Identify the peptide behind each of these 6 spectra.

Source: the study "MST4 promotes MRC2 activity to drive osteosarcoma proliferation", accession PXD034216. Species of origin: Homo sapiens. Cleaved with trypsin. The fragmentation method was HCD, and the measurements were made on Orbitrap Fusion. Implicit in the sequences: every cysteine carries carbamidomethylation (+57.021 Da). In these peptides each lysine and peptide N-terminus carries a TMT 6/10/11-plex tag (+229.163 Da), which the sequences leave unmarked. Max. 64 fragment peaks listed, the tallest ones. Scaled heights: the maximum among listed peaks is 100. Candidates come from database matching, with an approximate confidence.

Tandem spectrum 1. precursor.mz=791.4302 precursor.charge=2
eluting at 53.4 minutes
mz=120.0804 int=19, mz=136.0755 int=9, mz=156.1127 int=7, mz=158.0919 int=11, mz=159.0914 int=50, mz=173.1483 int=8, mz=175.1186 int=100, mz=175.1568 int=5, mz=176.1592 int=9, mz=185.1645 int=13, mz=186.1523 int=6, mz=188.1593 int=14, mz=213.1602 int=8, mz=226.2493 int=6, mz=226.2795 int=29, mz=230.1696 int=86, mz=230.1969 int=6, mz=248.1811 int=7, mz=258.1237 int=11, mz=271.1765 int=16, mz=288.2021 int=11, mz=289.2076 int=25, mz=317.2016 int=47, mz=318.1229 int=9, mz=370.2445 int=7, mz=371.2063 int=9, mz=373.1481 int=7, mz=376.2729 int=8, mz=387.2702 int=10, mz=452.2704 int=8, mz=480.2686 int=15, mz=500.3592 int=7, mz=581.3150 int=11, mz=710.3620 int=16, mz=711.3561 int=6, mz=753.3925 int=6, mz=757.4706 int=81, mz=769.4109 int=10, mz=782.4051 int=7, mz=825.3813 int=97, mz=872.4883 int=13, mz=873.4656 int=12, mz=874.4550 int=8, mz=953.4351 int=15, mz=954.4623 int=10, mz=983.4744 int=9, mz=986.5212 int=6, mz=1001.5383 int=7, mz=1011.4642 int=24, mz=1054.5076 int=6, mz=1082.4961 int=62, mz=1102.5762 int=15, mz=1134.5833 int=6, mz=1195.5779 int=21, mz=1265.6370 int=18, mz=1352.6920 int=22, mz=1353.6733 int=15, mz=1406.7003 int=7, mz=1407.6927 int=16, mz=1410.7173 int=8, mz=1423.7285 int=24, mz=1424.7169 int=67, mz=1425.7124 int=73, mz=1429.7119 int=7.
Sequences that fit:
#1 SYTEDWAIVIR (0.99)
Theoretical neutral mass: 1580.8401 Da
Share of listed intensity explained: 64%
Protein's organism: Homo sapiens
Residues whose order the peaks leave open: none
Peak labels: 175.1186 -> y1, 825.3813 -> b5, 230.1696 -> intact tag, 757.4706 -> y6, 1082.4961 -> b7, 159.0914 -> imm W, 317.2016 -> b1, 289.2076 -> a1, 1011.4642 -> b6, 1195.5779 -> b8, 1265.6370 -> y10, 271.1765 -> y2-NH3, 710.3620 -> b4, 480.2686 -> b2, 1102.5762 -> y9, 185.1645 -> IV-CO internal, 872.4883 -> y7, 288.2021 -> y2, 258.1237 -> WA internal, 158.0919 -> y1-NH3, 581.3150 -> b3, 387.2702 -> y3, 136.0755 -> imm Y, 371.2063 -> WAI internal, 213.1602 -> IV internal, 452.2704 -> a2, 370.2445 -> y3-NH3, 500.3592 -> y4, 1001.5383 -> y8, 373.1481 -> DWA internal, 1054.5076 -> a7

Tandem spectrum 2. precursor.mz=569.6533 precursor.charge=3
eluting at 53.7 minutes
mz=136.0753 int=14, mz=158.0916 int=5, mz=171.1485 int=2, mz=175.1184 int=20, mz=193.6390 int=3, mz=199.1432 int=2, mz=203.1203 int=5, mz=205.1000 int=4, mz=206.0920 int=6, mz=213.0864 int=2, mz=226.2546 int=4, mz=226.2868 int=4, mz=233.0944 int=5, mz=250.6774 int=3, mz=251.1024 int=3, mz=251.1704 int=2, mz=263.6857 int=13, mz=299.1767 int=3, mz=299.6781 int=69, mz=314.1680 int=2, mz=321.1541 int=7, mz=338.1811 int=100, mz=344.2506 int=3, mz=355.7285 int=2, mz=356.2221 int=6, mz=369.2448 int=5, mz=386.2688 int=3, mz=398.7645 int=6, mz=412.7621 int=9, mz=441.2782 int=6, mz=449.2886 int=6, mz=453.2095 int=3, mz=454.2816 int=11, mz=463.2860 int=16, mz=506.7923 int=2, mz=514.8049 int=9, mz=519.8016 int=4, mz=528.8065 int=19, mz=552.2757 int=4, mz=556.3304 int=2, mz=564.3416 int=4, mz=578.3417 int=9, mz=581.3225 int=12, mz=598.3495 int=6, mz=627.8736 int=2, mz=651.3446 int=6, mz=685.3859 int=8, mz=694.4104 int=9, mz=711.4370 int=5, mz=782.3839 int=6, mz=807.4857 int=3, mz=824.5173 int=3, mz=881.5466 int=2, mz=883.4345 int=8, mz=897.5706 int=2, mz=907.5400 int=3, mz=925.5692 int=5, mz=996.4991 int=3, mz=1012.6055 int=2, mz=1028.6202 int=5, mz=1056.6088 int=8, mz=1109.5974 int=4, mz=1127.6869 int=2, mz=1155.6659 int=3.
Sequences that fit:
#1 RPDLLTMVVDYR (0.99)
Theoretical neutral mass: 1705.9388 Da
Share of listed intensity explained: 80%
Protein's organism: Homo sapiens
Residues whose order the peaks leave open: P2-D3
Peak labels: 338.1811 -> y2, 299.6781 -> b3 2+, 175.1184 -> y1, 528.8065 -> b7 2+, 463.2860 -> b6 2+, 136.0753 -> imm Y, 581.3225 -> b3-NH3, 454.2816 -> b6-H2O 2+, 412.7621 -> b5 2+, 694.4104 -> b4-NH3, 578.3417 -> b8 2+, 685.3859 -> b10 2+, 1056.6088 -> b7, 883.4345 -> y7, 321.1541 -> y2-NH3, 782.3839 -> y6, 651.3446 -> y5, 356.2221 -> b4 2+, 598.3495 -> b3, 925.5692 -> b6, 158.0916 -> y1-NH3, 233.0944 -> TM internal, 711.4370 -> b4, 519.8016 -> b7-H2O 2+, 552.2757 -> y4, 1109.5974 -> y9, 205.1000 -> TM-CO internal, 807.4857 -> b5-NH3, 386.2688 -> b1, 193.6390 -> b1 2+, 453.2095 -> y3, 824.5173 -> b5, 1155.6659 -> b8, 213.0864 -> PD internal, 314.1680 -> VVD internal, 627.8736 -> b9 2+, 171.1485 -> VV-CO internal, 897.5706 -> a6, 199.1432 -> VV internal

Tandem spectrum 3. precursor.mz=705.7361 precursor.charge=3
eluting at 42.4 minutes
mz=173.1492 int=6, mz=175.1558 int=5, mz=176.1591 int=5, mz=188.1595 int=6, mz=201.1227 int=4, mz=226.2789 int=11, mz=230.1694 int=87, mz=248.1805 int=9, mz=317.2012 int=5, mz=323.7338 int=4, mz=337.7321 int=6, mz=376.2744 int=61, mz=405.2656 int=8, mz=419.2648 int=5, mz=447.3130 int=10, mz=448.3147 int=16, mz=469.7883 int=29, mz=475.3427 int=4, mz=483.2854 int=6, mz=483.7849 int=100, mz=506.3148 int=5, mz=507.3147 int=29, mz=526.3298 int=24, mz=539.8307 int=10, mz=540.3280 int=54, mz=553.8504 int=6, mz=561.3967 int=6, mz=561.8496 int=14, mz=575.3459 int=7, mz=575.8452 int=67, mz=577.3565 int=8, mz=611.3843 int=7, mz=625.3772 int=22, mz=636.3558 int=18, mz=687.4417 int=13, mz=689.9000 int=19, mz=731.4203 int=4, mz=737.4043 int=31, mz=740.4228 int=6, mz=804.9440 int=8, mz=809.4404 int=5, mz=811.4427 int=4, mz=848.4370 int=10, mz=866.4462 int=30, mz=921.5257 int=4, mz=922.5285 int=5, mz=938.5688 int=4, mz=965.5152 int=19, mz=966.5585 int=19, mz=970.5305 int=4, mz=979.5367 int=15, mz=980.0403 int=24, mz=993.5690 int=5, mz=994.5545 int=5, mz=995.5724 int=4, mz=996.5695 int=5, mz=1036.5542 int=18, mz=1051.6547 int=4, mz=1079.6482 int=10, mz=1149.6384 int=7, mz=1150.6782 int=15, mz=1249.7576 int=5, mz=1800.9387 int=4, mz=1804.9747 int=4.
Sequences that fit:
#1 SKYEIAVETEMK (0.99)
Theoretical neutral mass: 2114.1902 Da
Share of listed intensity explained: 68%
Protein's organism: Homo sapiens
Residues whose order the peaks leave open: none
Peak labels: 483.7849 -> b4 2+, 230.1694 -> intact tag, 575.8452 -> b6 2+, 376.2744 -> y1, 540.3280 -> b5 2+, 737.4043 -> y4, 866.4462 -> y5, 507.3147 -> y2, 625.3772 -> b7 2+, 689.9000 -> b8 2+, 965.5152 -> y6, 966.5585 -> b4, 1036.5542 -> y7, 636.3558 -> y3, 1150.6782 -> b6, 848.4370 -> y5-H2O, 1079.6482 -> b5, 804.9440 -> b10 2+, 1149.6384 -> y8, 740.4228 -> b9 2+, 337.7321 -> b2 2+, 419.2648 -> b3 2+, 1249.7576 -> b7, 317.2012 -> b1, 938.5688 -> a4, 731.4203 -> b9-H2O 2+, 1051.6547 -> a5

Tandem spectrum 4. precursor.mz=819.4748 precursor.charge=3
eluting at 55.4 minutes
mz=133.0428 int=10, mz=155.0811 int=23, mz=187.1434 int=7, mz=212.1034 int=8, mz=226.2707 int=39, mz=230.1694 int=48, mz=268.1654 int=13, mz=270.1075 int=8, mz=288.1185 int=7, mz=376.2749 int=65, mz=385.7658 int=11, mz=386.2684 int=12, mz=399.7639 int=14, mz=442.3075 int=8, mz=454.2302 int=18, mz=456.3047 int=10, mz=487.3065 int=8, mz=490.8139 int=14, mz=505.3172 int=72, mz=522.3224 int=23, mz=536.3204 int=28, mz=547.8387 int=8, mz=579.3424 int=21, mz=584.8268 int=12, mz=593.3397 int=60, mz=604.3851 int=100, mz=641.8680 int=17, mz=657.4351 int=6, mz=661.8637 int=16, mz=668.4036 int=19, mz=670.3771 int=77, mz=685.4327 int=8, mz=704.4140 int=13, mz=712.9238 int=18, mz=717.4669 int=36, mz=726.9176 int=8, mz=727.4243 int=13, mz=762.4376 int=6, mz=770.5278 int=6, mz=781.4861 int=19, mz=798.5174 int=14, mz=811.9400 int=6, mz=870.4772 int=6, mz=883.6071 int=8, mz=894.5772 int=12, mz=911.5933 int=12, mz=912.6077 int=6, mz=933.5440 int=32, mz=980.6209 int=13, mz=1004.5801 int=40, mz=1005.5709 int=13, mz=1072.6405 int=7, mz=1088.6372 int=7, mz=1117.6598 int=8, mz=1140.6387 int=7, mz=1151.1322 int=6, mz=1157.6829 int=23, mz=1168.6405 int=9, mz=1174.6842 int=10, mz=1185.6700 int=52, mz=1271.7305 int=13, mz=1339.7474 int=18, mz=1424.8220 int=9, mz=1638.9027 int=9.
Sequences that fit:
#1 RWLLLCNPGLADTIVEK (0.99)
Theoretical neutral mass: 2455.4027 Da
Share of listed intensity explained: 81%
Protein's organism: Homo sapiens
Residues whose order the peaks leave open: W2-L3
Peak labels: 604.3851 -> y3, 670.3771 -> b9 2+, 505.3172 -> y2, 376.2749 -> y1, 593.3397 -> b7 2+, 1185.6700 -> b7, 230.1694 -> intact tag, 1004.5801 -> y7, 717.4669 -> y4, 933.5440 -> y6, 536.3204 -> b6 2+, 1157.6829 -> a7, 155.0811 -> PG internal, 781.4861 -> b4-NH3, 668.4036 -> b3-NH3, 454.2302 -> PGLAD internal, 1339.7474 -> b9, 641.8680 -> b8 2+, 661.8637 -> b9-NH3 2+, 399.7639 -> b4 2+, 798.5174 -> b4, 268.1654 -> PGL internal, 727.4243 -> b10 2+ iso1, 1271.7305 -> y10, 386.2684 -> b1, 911.5933 -> b5, 584.8268 -> b7-NH3 2+, 894.5772 -> b5-NH3, 133.0428 -> imm C(cam), 1174.6842 -> y9, 456.3047 -> b5 2+, 1168.6405 -> b7-NH3, 1638.9027 -> b12, 1117.6598 -> y8, 726.9176 -> b10 2+, 212.1034 -> NP internal, 685.4327 -> b3, 487.3065 -> y2-H2O, 883.6071 -> a5, 270.1075 -> ADT-H2O internal, 288.1185 -> ADT internal, 870.4772 -> b13 2+, 762.4376 -> b11 2+, 657.4351 -> a3

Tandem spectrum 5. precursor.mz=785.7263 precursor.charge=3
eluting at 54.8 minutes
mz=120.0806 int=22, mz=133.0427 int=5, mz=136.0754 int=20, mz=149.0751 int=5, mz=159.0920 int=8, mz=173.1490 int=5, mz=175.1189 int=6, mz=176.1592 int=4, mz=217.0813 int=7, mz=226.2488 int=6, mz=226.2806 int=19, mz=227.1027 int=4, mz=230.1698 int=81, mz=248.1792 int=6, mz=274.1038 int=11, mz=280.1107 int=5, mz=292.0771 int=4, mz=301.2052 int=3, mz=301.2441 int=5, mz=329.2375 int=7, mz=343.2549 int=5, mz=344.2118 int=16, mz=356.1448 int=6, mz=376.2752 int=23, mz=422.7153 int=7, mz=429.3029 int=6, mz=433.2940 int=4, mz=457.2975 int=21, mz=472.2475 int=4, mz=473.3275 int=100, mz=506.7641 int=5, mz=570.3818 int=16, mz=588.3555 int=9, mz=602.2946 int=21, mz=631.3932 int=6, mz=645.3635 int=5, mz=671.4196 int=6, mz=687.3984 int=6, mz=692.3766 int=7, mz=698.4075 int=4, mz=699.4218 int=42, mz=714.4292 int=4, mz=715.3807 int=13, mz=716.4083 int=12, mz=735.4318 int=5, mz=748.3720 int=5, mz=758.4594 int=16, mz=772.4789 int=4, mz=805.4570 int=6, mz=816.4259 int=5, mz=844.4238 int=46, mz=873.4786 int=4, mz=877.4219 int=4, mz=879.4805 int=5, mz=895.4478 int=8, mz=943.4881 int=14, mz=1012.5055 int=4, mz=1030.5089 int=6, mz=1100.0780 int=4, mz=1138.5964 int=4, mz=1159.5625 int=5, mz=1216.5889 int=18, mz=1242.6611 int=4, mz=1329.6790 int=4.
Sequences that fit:
#1 AGEDLEVSEGLMCFDPK (0.99)
Theoretical neutral mass: 2354.1540 Da
Share of listed intensity explained: 56%
Protein's organism: Homo sapiens
Residues whose order the peaks leave open: G2-D4
Peak labels: 473.3275 -> y2, 230.1698 -> intact tag, 844.4238 -> b6, 376.2752 -> y1, 120.0806 -> imm F, 602.2946 -> b4, 1216.5889 -> b10, 943.4881 -> b7, 715.3807 -> b5, 274.1038 -> SEG internal, 588.3555 -> y3, 895.4478 -> y5, 217.0813 -> SE internal, 1030.5089 -> b8, 735.4318 -> y4, 133.0427 -> imm C(cam), 816.4259 -> a6, 1159.5625 -> b9, 1012.5055 -> b8-H2O, 877.4219 -> y13 2+, 1329.6790 -> b11, 292.0771 -> MC internal, 301.2052 -> b1

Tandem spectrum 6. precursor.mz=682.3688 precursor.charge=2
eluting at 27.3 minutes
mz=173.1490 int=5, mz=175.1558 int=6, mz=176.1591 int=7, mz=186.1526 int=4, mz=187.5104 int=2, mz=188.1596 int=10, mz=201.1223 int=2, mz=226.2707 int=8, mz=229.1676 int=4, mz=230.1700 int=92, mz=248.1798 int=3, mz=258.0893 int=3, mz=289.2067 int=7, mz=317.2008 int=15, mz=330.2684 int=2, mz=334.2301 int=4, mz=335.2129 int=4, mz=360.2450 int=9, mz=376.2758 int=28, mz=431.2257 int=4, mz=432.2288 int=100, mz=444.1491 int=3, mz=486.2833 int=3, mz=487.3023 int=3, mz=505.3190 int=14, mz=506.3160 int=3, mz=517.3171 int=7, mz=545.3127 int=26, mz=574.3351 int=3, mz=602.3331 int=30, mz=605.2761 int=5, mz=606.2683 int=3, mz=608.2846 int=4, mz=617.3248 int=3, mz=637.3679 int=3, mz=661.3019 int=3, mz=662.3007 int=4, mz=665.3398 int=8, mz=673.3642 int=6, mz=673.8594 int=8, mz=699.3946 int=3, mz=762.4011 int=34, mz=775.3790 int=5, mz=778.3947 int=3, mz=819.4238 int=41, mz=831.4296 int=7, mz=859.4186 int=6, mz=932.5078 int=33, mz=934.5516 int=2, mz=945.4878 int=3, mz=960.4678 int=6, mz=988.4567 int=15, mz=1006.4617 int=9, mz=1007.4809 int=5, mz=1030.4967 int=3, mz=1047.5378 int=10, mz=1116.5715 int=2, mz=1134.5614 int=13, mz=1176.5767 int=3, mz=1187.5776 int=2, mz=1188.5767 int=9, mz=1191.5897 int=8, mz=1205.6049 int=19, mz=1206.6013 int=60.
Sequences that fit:
#1 SDLGPCEK (0.99)
Theoretical neutral mass: 1362.7219 Da
Share of listed intensity explained: 64%
Protein's organism: Homo sapiens
Residues whose order the peaks leave open: P5-C6
Peak labels: 432.2288 -> b2, 230.1700 -> intact tag, 819.4238 -> y5, 762.4011 -> y4, 932.5078 -> y6, 602.3331 -> b4, 376.2758 -> y1, 545.3127 -> b3, 317.2008 -> b1, 988.4567 -> b7, 505.3190 -> y2, 1047.5378 -> y7, 673.8594 -> precursor-NH3 2+, 289.2067 -> a1, 517.3171 -> a3, 673.3642 -> precursor-H2O 2+, 859.4186 -> b6, 960.4678 -> a7, 487.3023 -> y2-H2O, 258.0893 -> PC internal